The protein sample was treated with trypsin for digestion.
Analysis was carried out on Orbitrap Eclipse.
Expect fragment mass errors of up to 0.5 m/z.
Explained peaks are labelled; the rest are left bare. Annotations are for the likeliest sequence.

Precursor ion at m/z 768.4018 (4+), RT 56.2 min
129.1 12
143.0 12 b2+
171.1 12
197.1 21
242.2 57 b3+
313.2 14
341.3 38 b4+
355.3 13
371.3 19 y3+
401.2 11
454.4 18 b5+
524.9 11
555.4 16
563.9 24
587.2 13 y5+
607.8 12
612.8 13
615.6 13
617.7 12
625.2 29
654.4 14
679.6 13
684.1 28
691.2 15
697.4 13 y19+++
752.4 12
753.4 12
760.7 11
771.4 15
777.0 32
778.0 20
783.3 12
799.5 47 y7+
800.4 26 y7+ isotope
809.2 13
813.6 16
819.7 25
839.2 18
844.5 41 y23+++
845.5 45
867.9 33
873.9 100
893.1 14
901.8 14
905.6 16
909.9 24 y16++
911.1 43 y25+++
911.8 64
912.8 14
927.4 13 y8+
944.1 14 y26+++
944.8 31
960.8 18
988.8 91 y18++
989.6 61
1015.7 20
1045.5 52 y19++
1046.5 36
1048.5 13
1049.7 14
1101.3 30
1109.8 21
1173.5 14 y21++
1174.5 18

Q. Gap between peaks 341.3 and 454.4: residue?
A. It works out to 113.1, which fits leucine or isoleucine (L/I) (residue mass 113.1).

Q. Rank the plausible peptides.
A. AAVVLSGQQQLGTC(cam)STDKVLSKPDTDVPR
Probability: 99%

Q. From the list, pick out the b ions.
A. b2, b3, b4 and b5.